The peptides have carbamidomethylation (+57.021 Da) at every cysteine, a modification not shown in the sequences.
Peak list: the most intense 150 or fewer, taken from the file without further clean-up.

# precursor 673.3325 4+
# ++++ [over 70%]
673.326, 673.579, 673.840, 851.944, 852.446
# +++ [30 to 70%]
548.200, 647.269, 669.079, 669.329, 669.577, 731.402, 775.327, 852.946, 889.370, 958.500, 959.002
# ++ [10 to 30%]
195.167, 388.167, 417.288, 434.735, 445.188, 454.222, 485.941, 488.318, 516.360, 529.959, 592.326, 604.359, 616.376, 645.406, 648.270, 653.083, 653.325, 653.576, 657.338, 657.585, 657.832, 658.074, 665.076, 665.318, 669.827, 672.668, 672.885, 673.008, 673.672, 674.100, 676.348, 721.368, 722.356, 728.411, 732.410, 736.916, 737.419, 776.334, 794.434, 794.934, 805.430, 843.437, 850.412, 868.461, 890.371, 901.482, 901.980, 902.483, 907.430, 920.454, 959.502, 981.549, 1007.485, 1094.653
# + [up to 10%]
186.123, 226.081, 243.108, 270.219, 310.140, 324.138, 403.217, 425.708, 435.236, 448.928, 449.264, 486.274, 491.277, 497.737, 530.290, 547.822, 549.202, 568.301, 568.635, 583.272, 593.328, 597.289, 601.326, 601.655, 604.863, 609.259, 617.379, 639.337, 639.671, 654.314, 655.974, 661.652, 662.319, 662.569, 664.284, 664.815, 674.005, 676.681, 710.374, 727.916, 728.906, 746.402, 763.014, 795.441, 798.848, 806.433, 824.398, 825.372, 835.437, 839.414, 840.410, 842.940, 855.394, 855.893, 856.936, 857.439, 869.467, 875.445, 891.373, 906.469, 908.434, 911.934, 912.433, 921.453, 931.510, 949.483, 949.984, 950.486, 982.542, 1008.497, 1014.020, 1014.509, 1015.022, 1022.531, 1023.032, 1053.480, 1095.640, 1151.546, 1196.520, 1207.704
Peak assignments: y7++ = 434.735, y7++ M+1 = 435.236, y11+++ = 448.928, y11+++ M+1 = 449.264, y4+ = 488.318, y8++ = 491.277, y13+++ = 529.959, y13+++ M+1 = 530.290, y9++ = 547.822, y14+++ = 568.301, y14+++ M+1 = 568.635, y15+++ = 601.326, y15+++ M+1 = 601.655, y10++ = 604.359, y10++ M+1 = 604.863, y5+ = 616.376, y5+ M+1 = 617.379, y16+++ = 639.337, y16+++ M+1 = 639.671, y12-H2O++ = 727.916, y12-NH3++ = 728.411, y6+ = 731.402, y6+ M+1 = 732.410, y12++ = 736.916, y12++ M+1 = 737.419, y13++ = 794.434, y13++ M+1 = 794.934, y13++ M+2 = 795.441, y14-H2O++ = 842.940, y14-NH3++ = 843.437, y14++ = 851.944, y14++ M+1 = 852.446, y14++ M+2 = 852.946, y7+ = 868.461, y7+ M+1 = 869.467, y15++ = 901.482, y15++ M+1 = 901.980, y15++ M+2 = 902.483, y16-H2O++ = 949.483, y16-NH3++ = 949.984, y16-NH3++ M+1 = 950.486, y16++ = 958.500, y16++ M+1 = 959.002, y16++ M+2 = 959.502, y8+ = 981.549, y17-NH3++ = 1014.020, y17++ = 1022.531, y17++ M+1 = 1023.032, y10+ = 1207.704
Candidate: [Carbamyl]-QMDEVQNVDDQHLLLHDQTVIR selected as M+1
Confidence: 0.85
Chemical formula: C112H181N35O40S
Calculated mass: 2688.2926 Da
Matched intensity: 34%
Protein: Transcription factor AP-2 gamma (TFAP2C, Q92754)
Neutral mass: 2689.301 Da (M+1 peak)
Residues the ladder does not order: Q1-V5, T19-R22

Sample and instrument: Taxonomy: Homo sapiens. Recorded for this sample: strain: BT-474; material: cultured breast cancer cells; extract: full proteome, hydrophilic strong anion exchange fractionation; fraction: 19. For these spectra the fragmentation method was HCD.